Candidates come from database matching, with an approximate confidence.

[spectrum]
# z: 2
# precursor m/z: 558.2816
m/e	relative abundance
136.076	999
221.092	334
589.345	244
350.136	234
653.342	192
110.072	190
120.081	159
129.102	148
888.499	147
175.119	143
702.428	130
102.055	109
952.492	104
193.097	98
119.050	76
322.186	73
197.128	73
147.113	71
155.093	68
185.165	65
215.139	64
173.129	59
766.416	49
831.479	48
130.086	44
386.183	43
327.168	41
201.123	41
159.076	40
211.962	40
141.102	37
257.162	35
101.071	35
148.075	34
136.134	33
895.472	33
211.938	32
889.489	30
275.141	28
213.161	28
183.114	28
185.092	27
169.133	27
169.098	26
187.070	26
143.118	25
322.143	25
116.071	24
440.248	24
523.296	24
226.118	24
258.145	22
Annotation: immonium E = 102.055, immonium F = 120.081, immonium Y = 136.076, internal GE-CO = 159.076, y(1)+ = 175.119, internal GE = 187.070, a(2)+ = 193.097, b(2)+ = 221.092, a(3)+ = 322.143, y(2)+ = 322.186, b(3)+ = 350.136, y(5)-CH4SO+ = 589.345, y(5)+ = 653.342, y(6)-CH4SO+ = 702.428, y(6)+ = 766.416, y(7)+ = 895.472, y(8)+ = 952.492
Best hit: YGEIAM(ox)IFR
Posterior probability: 0.99
Competing matches: none close
Monoisotopic mass: 1114.5481 Da; Mass error: +0.5 ppm; Matched intensity: 63%; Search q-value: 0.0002; Species: Bacillus subtilis; Order not fixed by the main ion series: A5-I7

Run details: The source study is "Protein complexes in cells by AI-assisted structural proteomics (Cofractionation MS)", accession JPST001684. Organism: Bacillus subtilis subsp. subtilis str. 168. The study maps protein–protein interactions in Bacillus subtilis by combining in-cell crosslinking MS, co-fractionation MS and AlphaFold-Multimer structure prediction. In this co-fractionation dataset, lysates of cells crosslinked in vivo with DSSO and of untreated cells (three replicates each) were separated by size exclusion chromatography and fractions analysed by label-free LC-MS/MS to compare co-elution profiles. B. subtilis 168 cells crosslinked in cell with DSSO or untreated, lysed, native size-exclusion co-fractionation, trypsin digestion, C18 cleanup; label-free LC-MS/MS on Q Exactive HF with Ultimate 3000, 90 min gradient; MaxQuant peak lists. The digestion used trypsin.